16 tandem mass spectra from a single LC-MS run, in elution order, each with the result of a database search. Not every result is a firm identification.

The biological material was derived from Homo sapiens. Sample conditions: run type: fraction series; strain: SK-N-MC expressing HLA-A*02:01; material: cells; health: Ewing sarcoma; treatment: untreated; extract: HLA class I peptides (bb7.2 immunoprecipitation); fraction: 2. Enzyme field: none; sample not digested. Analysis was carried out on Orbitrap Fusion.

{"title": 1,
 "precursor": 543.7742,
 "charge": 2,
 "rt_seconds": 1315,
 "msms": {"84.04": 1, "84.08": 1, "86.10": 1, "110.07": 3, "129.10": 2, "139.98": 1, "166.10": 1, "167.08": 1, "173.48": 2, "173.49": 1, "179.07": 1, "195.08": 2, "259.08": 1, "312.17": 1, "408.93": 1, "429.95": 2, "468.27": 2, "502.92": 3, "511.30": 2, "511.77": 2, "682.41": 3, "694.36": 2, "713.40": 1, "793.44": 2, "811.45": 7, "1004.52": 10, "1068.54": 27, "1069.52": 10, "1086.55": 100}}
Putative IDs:
1. QM(ox)ETIRHGV, highly likely
Calculated monoisotopic mass: 1085.5288 Da
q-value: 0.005
Matched peaks:
y3: 312.17
y4: 468.27
y6: 682.41
y7: 811.45
y7-H2O: 793.44
b2-NH3: 259.08
precursor-CH4SO 2+: 511.77
imm. E-H2O: 84.04
imm. L/I: 86.10
imm. H: 110.07

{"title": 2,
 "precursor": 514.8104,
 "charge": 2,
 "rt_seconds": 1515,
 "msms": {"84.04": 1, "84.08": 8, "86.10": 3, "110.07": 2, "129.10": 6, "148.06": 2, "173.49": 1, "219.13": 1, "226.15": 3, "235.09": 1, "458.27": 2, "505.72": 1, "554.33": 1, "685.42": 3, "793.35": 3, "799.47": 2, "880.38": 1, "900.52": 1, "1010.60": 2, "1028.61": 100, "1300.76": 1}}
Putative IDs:
1. KTNPKIQSI, highly likely
Calculated monoisotopic mass: 1027.6026 Da
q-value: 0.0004
Matched peaks:
y2: 219.13
y6: 685.42
y7: 799.47
y8: 900.52
precursor: 1028.61
imm. Q-NH3: 84.04
imm. K-NH3: 84.08
imm. L/I: 86.10

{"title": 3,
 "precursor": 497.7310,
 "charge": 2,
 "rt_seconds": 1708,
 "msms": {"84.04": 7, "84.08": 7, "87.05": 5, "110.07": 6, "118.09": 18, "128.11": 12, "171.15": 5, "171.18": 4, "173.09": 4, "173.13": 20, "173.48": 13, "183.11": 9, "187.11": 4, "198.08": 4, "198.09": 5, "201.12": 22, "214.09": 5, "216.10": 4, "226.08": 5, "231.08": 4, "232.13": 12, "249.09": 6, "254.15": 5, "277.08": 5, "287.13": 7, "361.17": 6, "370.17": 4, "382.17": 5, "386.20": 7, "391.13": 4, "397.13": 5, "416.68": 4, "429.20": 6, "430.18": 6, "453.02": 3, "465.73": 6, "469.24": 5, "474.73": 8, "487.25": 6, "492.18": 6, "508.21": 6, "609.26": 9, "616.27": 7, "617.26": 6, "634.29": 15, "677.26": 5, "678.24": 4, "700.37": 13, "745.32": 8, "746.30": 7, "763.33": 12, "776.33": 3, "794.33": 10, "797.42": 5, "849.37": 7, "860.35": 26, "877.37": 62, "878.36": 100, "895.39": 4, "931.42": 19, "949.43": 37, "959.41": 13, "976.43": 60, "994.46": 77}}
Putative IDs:
1. VTANTM(ox)ENV, almost certain
Calculated monoisotopic mass: 993.4437 Da
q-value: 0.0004
Matched peaks:
y1: 118.09
y2: 232.13
y3: 361.17
y4: 508.21
y5: 609.26
y7: 794.33
y8: 895.39
b2: 201.12
b4: 386.20
b5: 487.25
b6: 634.29
b7: 763.33
b8: 877.37
y7-H2O: 776.33
y8-NH3: 878.36
b2-H2O: 183.11
b3-H2O: 254.15
b5-H2O: 469.24
b6-H2O: 616.27
b6-NH3: 617.26
b7-H2O: 745.32
b7-NH3: 746.30
b8-NH3: 860.35
a2: 173.13
a8: 849.37
precursor-CH4SO 2+: 465.73
precursor: 994.46
internal-TA: 173.09
internal-NT-H2O: 198.09
internal-NT: 216.10
internal-TM(ox)-H2O: 231.08
internal-TM(ox): 249.09
internal-M(ox)E: 277.08
internal-TAN: 287.13
internal-M(ox)EN: 391.13
internal-NTM(ox)E: 492.18
imm. E-H2O: 84.04
imm. N: 87.05

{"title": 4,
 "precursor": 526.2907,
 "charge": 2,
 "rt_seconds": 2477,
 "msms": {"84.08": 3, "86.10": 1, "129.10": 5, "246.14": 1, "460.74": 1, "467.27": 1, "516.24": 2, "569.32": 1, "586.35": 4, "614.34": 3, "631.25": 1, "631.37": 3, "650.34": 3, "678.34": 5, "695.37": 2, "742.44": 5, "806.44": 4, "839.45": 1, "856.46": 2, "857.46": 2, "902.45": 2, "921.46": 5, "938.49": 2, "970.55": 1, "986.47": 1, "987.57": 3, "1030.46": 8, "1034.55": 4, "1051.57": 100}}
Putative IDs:
1. RLM(ox)GGFKNL, highly likely
Calculated monoisotopic mass: 1050.5644 Da
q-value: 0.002
Matched peaks:
y2: 246.14
b6: 678.34
b7: 806.44
b8 2+: 460.74
b5-CH4SO: 467.27
b6-CH4SO: 614.34
b7-CH4SO: 742.44
b8-H2O: 902.45
a6: 650.34
precursor: 1051.57
imm. K-NH3: 84.08
imm. L/I: 86.10

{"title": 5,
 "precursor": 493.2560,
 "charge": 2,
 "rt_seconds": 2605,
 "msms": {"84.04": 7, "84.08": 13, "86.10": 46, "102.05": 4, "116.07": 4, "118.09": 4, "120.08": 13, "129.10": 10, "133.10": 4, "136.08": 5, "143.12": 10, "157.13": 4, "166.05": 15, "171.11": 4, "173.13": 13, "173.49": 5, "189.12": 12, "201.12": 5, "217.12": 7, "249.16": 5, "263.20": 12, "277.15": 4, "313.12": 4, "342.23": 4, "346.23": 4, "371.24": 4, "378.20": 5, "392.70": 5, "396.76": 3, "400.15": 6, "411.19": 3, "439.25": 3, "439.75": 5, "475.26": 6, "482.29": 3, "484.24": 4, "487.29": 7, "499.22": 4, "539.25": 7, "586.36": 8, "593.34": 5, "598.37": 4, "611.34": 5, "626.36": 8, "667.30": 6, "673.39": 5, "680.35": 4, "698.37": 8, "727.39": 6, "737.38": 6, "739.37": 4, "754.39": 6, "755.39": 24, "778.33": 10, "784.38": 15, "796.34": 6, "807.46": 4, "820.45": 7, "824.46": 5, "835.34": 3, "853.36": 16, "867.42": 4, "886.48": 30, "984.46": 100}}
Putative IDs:
1. KTSAVVSFM(ox), highly likely
Calculated monoisotopic mass: 984.4950 Da
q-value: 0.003
Matched peaks:
y1: 166.05
y2: 313.12
y3: 400.15
y4: 499.22
b5: 487.29
b6: 586.36
b7: 673.39
b8: 820.45
y1-CH4SO: 102.05
imm. K-NH3: 84.08
imm. F: 120.08

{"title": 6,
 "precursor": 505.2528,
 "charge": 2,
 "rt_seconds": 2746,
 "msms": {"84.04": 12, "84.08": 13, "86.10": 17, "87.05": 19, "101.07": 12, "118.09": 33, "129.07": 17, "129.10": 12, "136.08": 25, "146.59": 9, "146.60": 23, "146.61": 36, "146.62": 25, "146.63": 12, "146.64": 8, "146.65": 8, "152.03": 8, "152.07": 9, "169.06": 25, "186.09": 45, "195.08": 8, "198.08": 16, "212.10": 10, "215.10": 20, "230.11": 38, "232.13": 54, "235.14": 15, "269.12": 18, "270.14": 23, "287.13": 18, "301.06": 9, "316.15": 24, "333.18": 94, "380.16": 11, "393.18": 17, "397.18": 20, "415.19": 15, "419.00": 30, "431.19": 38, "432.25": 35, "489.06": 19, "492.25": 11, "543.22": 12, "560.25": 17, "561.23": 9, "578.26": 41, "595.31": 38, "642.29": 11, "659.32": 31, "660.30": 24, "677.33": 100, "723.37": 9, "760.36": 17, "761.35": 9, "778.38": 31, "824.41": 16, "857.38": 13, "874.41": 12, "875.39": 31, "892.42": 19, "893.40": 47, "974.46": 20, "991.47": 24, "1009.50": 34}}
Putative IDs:
1. GQTQYVTNV, almost certain
Calculated monoisotopic mass: 1008.4876 Da
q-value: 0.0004
Matched peaks:
y1: 118.09
y2: 232.13
y3: 333.18
y4: 432.25
y5: 595.31
y6: 723.37
y7: 824.41
b2: 186.09
b3: 287.13
b4: 415.19
b5: 578.26
b6: 677.33
b7: 778.38
b8: 892.42
y2-NH3: 215.10
y3-NH3: 316.15
b2-NH3: 169.06
b3-H2O: 269.12
b4-H2O: 397.18
b5-H2O: 560.25
b5-NH3: 561.23
b6-H2O: 659.32
b6-NH3: 660.30
b7-H2O: 760.36
b7-NH3: 761.35
b8-H2O: 874.41
b8-NH3: 875.39
precursor: 1009.50
internal-QT-H2O: 212.10
internal-QT: 230.11
internal-TQY: 393.18
internal-TQYV: 492.25
imm. N: 87.05
imm. Q: 101.07
imm. Y: 136.08

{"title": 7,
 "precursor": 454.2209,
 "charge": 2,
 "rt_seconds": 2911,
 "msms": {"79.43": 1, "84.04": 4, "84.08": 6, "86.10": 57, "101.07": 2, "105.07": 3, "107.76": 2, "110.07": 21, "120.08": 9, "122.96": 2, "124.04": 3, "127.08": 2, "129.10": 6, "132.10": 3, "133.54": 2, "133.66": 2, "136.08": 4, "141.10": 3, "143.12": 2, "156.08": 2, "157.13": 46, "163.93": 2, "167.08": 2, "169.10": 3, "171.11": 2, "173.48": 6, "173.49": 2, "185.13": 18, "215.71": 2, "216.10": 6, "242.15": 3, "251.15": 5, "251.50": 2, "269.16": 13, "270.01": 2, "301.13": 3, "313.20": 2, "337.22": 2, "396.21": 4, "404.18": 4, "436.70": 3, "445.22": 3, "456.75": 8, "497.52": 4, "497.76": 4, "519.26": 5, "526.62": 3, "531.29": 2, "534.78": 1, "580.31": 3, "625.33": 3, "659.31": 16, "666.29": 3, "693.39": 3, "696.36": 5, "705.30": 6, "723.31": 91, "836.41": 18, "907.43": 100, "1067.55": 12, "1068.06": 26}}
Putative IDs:
1. ALGM(ox)SYHL, almost certain
Calculated monoisotopic mass: 906.4269 Da
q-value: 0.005
Matched peaks:
y1: 132.10
y2: 269.16
y4: 519.26
y5: 666.29
y6: 723.31
b2: 185.13
b3: 242.15
y2-H2O: 251.15
y6-CH4SO: 659.31
y6-H2O: 705.30
a2: 157.13
precursor-H2O 2+: 445.22
precursor: 907.43
internal-LG-CO: 143.12
internal-LG: 171.11
internal-YH: 301.13
imm. L/I: 86.10
imm. H: 110.07
imm. Y: 136.08

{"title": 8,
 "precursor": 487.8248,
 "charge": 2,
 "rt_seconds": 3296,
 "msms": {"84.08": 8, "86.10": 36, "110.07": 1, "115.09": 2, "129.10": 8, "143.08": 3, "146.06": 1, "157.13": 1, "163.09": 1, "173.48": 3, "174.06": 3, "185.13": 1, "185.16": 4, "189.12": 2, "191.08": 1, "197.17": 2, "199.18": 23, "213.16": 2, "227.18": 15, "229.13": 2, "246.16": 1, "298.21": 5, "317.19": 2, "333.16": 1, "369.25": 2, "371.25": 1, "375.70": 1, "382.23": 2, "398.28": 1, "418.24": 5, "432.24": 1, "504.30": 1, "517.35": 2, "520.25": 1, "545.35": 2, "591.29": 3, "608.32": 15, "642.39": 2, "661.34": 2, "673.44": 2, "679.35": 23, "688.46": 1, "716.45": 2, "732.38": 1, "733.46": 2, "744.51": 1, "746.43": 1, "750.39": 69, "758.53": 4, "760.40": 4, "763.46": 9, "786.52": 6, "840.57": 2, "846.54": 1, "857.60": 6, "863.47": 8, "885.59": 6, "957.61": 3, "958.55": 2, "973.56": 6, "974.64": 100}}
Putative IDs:
1. KIFKGVLVA, highly likely
Calculated monoisotopic mass: 973.6324 Da
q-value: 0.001
Matched peaks:
y2: 189.12
y7: 733.46
y8: 846.54
b4: 517.35
b6: 673.44
b7: 786.52
b8: 885.59
a7: 758.53
a8: 857.60
precursor: 974.64
imm. K-NH3: 84.08
imm. L/I: 86.10

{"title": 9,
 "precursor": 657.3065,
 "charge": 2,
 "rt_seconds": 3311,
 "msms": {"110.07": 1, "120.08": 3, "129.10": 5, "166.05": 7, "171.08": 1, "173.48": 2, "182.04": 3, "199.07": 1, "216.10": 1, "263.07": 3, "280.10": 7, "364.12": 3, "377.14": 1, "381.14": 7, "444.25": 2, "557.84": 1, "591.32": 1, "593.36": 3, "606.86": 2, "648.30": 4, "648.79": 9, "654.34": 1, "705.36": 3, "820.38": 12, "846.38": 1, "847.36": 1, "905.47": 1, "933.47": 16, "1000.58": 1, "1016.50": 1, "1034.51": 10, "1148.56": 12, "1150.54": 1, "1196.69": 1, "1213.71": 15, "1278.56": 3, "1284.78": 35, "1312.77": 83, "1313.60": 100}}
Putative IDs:
1. KLSDFNDITNM(ox), almost certain
Calculated monoisotopic mass: 1312.5969 Da
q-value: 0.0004
Matched peaks:
y1: 166.05
y2: 280.10
y3: 381.14
b4: 444.25
b5: 591.32
b6: 705.36
b7: 820.38
b8: 933.47
b9: 1034.51
b10: 1148.56
y2-CH4SO: 216.10
y2-NH3: 263.07
y3-NH3: 364.12
b9-H2O: 1016.50
a8: 905.47
precursor-H2O 2+: 648.30
precursor-NH3 2+: 648.79
precursor: 1313.60
internal-DFN: 377.14
imm. F: 120.08

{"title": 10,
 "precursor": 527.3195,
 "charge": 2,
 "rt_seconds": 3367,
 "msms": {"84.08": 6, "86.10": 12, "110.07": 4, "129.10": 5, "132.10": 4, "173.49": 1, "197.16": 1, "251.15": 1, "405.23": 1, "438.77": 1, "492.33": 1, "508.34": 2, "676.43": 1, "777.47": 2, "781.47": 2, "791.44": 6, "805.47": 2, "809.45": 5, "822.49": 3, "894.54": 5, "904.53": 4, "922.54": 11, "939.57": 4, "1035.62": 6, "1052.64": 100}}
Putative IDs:
1. KLLHTDTLL, highly likely
Calculated monoisotopic mass: 1052.6230 Da
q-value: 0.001
Matched peaks:
y1: 132.10
b4: 492.33
b7: 809.45
b7 2+: 405.23
b8: 922.54
b7-H2O: 791.44
b8-H2O: 904.53
a8: 894.54
imm. K-NH3: 84.08
imm. L/I: 86.10
imm. H: 110.07

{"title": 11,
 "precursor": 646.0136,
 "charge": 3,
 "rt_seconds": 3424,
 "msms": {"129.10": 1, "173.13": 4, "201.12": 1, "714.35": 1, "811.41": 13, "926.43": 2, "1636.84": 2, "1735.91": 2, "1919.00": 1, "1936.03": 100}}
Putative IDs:
1. SIVKNLQNLDPSHRISD, highly likely
Calculated monoisotopic mass: 1935.0174 Da
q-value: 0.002
Matched peaks:
y6: 714.35
y7: 811.41
y8: 926.43
y14: 1636.84
y15: 1735.91
b2: 201.12
a2: 173.13
precursor: 1936.03

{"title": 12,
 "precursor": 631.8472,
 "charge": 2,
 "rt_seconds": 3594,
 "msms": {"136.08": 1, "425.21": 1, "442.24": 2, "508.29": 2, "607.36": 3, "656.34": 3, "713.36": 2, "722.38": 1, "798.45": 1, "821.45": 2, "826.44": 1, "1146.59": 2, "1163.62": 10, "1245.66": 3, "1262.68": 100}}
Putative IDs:
1. RGLDVDGIYRV, highly likely
Calculated monoisotopic mass: 1261.6779 Da
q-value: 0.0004
Matched peaks:
y5: 607.36
y6: 722.38
y7: 821.45
b4: 442.24
b6: 656.34
b7: 713.36
b8: 826.44
b4-NH3: 425.21
a8: 798.45
precursor: 1262.68
imm. Y: 136.08

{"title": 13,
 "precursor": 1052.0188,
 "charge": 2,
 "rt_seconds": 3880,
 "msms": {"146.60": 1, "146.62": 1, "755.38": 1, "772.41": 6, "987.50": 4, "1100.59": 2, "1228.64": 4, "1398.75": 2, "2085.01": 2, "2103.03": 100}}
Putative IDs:
1. GQAATM(ox)EGIGAIGGTPPAFNRA, about even
Matched peaks:
y7: 772.41
y10: 987.50
y11: 1100.59
y13: 1228.64
y15: 1398.75
y7-NH3: 755.38
precursor: 2103.03

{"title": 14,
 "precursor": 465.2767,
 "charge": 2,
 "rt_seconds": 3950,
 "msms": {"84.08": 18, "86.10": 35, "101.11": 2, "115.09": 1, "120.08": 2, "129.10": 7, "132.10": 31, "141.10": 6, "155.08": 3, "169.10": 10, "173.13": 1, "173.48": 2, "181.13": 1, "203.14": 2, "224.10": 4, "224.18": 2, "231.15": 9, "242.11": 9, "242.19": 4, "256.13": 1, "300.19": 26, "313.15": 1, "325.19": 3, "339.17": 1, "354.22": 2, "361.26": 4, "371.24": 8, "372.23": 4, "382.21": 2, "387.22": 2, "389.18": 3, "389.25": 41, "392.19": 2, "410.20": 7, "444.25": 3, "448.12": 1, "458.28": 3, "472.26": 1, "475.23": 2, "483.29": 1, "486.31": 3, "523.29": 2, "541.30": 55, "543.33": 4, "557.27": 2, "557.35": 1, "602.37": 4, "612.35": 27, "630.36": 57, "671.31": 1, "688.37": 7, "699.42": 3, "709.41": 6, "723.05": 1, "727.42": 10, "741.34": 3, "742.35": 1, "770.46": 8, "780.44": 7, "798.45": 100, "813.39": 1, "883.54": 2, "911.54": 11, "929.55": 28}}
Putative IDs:
1. KLFPGSPAI, almost certain
Calculated monoisotopic mass: 928.5382 Da
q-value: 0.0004
Matched peaks:
y1: 132.10
y2: 203.14
y3: 300.19
y4: 387.22
y5: 444.25
y6: 541.30
y7: 688.37
b2: 242.19
b3: 389.25
b4: 486.31
b5: 543.33
b6: 630.36
b7: 727.42
b8: 798.45
y6-H2O: 523.29
b2-H2O: 224.18
b3-H2O: 371.24
b3-NH3: 372.23
b6-H2O: 612.35
b7-H2O: 709.41
b8-H2O: 780.44
a1: 101.11
a3: 361.26
a6: 602.37
a7: 699.42
a8: 770.46
precursor: 929.55
internal-PA-CO: 141.10
internal-PG: 155.08
internal-PA: 169.10
internal-PGS-H2O: 224.10
internal-PGS: 242.11
internal-SPA: 256.13
internal-GSPA: 313.15
internal-PGSP: 339.17
internal-FPGS: 389.18
internal-PGSPA: 410.20
imm. K-NH3: 84.08
imm. L/I: 86.10
imm. F: 120.08

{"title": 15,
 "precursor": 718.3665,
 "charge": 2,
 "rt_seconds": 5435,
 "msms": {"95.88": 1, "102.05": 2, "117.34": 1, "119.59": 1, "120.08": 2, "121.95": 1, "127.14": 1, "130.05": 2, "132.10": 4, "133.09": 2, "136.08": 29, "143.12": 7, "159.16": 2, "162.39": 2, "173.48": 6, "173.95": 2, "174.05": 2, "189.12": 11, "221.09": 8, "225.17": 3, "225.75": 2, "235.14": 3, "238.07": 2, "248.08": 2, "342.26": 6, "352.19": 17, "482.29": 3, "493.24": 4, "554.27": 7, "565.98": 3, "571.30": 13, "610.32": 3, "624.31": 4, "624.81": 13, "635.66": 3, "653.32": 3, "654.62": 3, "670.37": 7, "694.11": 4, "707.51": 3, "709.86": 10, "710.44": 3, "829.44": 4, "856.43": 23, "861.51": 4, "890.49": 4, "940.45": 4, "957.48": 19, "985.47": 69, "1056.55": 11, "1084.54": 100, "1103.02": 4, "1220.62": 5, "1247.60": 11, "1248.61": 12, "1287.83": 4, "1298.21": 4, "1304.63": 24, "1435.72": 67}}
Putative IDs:
1. RLWDVGEEVYGI, almost certain
Calculated monoisotopic mass: 1434.7143 Da
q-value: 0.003
Matched peaks:
y1: 132.10
y2: 189.12
y3: 352.19
b4: 571.30
b5: 670.37
b7: 856.43
b8: 985.47
b8 2+: 493.24
b9: 1084.54
b10: 1247.60
b10 2+: 624.31
b11: 1304.63
b4-NH3: 554.27
a8: 957.48
a9: 1056.55
precursor-NH3 2+: 709.86
precursor: 1435.72
internal-YG: 221.09
imm. E: 102.05
imm. Y: 136.08
b10 iso1: 1248.61

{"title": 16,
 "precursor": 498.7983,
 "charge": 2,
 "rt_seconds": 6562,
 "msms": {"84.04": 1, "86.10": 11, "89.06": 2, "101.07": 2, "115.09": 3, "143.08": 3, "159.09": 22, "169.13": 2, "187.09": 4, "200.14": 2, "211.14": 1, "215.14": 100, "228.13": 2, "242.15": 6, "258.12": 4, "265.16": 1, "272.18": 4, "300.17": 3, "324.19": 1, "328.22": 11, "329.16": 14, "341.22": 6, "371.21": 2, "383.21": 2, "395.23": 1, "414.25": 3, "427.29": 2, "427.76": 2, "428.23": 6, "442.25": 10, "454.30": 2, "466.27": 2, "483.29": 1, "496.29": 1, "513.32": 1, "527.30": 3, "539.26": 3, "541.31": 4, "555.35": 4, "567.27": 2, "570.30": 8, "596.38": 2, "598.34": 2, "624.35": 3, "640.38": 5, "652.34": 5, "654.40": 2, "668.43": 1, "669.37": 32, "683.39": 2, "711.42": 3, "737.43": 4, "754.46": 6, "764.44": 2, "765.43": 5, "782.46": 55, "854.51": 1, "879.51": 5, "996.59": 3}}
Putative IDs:
1. AAWLQVLPV, almost certain
Calculated monoisotopic mass: 995.5804 Da
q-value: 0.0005
Matched peaks:
y2: 215.14
y3: 328.22
y4: 427.29
y5: 555.35
y6: 668.43
y7: 854.51
b2: 143.08
b3: 329.16
b4: 442.25
b5: 570.30
b6: 669.37
b7: 782.46
b8: 879.51
b6-NH3: 652.34
b7-H2O: 764.44
b7-NH3: 765.43
a2: 115.09
a4: 414.25
a7: 754.46
precursor: 996.59
internal-QV-CO: 200.14
internal-LP: 211.14
internal-QV: 228.13
internal-LQ: 242.15
internal-AW: 258.12
internal-WL-CO: 272.18
internal-WL: 300.17
internal-LQV: 341.22
internal-AWL: 371.21
internal-WLQ: 428.23
internal-LQVL: 454.30
internal-WLQV: 527.30
imm. Q-NH3: 84.04
imm. L/I: 86.10
imm. Q: 101.07
imm. W: 159.09